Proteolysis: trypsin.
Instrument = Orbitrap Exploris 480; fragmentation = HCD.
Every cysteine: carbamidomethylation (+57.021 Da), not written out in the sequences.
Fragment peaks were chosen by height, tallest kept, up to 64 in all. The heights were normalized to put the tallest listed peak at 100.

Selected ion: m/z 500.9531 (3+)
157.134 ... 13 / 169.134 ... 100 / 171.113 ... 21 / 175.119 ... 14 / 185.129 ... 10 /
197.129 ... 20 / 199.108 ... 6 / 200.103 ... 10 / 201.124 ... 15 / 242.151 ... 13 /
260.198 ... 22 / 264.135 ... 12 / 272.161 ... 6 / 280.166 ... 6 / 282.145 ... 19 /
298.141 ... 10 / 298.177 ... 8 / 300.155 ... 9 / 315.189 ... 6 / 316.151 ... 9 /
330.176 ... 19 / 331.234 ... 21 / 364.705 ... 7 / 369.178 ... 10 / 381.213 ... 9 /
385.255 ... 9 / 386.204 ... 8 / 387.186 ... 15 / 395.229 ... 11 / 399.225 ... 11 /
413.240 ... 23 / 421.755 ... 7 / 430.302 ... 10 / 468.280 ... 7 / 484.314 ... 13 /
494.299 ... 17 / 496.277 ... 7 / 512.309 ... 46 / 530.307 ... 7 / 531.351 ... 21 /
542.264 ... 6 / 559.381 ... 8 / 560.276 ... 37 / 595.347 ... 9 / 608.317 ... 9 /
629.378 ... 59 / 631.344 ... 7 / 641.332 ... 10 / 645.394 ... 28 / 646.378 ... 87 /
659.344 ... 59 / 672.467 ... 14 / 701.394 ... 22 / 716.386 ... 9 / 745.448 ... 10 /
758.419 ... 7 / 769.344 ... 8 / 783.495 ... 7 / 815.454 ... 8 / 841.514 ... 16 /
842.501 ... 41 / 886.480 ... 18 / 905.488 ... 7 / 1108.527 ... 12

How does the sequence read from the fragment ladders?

Given a precursor m/z of 500.9531 and a charge of 3+, the neutral mass equals 1499.837 Da.

The y ions, taken from the C-terminus, build up from water plus a proton (19.018):
y2 260.198: +241.180 = maybe K + L/I; order not shown
y3 331.234: +71.036 = A
y4 430.302: +99.068 = V
y5 531.351: +101.049 = T
y6 646.378: +115.027 = tentatively D
y7 745.448: +99.070 = V
y8 842.501: +97.053 = P
Gap from the last y ion to MH+: 658.34 = an unresolved gap

b series, N-terminal end first, starting from the mass of a proton (1.007):
b2 197.129: +196.122 = maybe P + V; order not shown
b3 298.177: +101.048 = T
b4 399.225: +101.048 = T
b5 512.309: +113.084 = L/I
b6 659.344: +147.035 = M(+15.99)

So far the sequence reads (196.122 Da)TTLM[Oxidation]PV(115.027 Da)TVA(241.180 Da), with masses in place of the unread parts. Each L may be isoleucine.

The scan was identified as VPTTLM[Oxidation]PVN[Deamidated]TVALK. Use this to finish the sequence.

- VP: calculated 196.121, observed 196.122
- N[Deamidated]: calculated 115.027, observed 115.027
- LK: calculated 241.179, observed 241.180
The whole peptide comes to 1499.827 Da, against 1499.837 measured.

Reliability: probable
Peak labels: 157.134 = AL-CO internal, 169.134 = a2+, 171.113 = VA internal, 185.129 = AL internal, 197.129 = b2+, 199.108 = PT internal, 201.124 = TV internal, 260.198 = y2+, 272.161 = TVA internal, 280.166 = b3-H2O+, 282.145 = PTT-H2O internal, 298.141 = VN[Deamidated]T-H2O internal, 298.177 = b3+, 300.155 = PTT internal, 316.151 = VN[Deamidated]T internal, 331.234 = y3+, 381.213 = b4-H2O+, 387.186 = N[Deamidated]TVA internal, 399.225 = b4+, 413.240 = y8-NH3++, 421.755 = y8++, 430.302 = y4+, 484.314 = a5+, 494.299 = b5-H2O+, 512.309 = b5+, 531.351 = y5+, 560.276 = PTTLM[Oxidation] internal, 595.347 = b6-CH4SO+, 641.332 = b6-H2O+, 646.378 = y6+, 659.344 = b6+, 701.394 = y13++, 745.448 = y7+, 842.501 = y8+